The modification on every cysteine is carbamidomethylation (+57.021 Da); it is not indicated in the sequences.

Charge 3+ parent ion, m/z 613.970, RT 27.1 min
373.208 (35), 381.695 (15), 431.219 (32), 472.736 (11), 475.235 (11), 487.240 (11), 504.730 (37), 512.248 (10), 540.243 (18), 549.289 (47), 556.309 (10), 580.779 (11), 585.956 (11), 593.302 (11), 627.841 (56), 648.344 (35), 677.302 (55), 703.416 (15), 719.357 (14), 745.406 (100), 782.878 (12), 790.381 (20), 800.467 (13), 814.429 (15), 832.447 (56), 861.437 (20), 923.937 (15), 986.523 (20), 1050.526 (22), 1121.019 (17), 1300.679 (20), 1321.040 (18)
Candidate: SDSIHHIAM[Oxidation]SPVSDSLK - 99%
Calculated mass: 1838.8833 Da
Bonds covered: 9 of 16
From protein: (thale cress) hypothetical protein (At3g20680, A0A384KMG1)
Position in protein: 169-185
Measured neutral mass: 1838.888 Da
What each peak is: y5+ = 549.289; y6+ = 648.344; y7+ = 745.406; y7++ = 373.208; y8+ = 832.447; y10+ = 1050.526; y12+ = 1300.679; y13++ = 719.357; b5+ = 540.243; b6+ = 677.302; b7+ = 790.381; b8+ = 861.437; b8++ = 431.219; b9++ = 504.730; y8-H2O+ = 814.429; y10-CH4SO+ = 986.523; a5+ = 512.248

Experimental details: This sample is of Arabidopsis thaliana origin. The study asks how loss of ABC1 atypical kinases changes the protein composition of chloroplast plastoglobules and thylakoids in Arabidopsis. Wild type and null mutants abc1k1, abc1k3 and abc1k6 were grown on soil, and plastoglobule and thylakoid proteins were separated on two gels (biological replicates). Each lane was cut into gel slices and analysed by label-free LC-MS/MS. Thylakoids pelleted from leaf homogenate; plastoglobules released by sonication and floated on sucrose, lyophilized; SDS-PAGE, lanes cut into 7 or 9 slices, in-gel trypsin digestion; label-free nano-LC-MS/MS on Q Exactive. Sample details: strain: Col-0; time: 2.5 weeks growth; medium: soil, 16 hour photoperiod. The proteins underwent trypsin digestion. Instrument | Q Exactive.